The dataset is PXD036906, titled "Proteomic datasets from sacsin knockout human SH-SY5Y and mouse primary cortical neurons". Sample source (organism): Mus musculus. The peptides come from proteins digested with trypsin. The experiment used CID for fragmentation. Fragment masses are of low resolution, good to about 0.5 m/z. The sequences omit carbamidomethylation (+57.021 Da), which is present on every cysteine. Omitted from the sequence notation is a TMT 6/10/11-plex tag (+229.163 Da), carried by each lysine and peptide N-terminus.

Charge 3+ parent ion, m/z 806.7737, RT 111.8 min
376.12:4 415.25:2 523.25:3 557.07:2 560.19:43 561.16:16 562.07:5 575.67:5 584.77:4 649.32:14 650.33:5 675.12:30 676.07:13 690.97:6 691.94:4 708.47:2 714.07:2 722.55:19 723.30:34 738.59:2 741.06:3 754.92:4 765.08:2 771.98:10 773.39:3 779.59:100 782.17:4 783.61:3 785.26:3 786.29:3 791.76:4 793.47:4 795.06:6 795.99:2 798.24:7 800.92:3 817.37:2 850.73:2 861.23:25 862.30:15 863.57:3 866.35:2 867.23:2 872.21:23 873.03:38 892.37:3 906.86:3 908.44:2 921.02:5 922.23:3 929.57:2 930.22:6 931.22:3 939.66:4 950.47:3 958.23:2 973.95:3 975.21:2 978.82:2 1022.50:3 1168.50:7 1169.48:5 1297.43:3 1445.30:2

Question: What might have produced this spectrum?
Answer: ANPTQLNTVEFLWDPSK
Assignment confidence: 99%

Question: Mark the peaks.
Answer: y1 (376.12) | b2 (415.25) | y3 (560.19) | y3 M+1 (561.16) | b9 2+ (584.77) | b10 2+ (649.32) | y4 or y9 2+ (675.12) | b11 2+ (722.55) | b12 2+ (779.59) | y5 (861.23) | y5 M+1 (862.30) | b13 2+ (872.21) | b7-H2O (950.47) | b9 (1168.50) | b9 M+1 (1169.48)

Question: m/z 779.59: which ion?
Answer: The ion observed at m/z 779.59 is b12 2+. It represents the first 12 residues (ANPTQLNTVEFL), charge 2+.

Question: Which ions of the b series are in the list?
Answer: b2, b9, b10, b11, b12 and b13.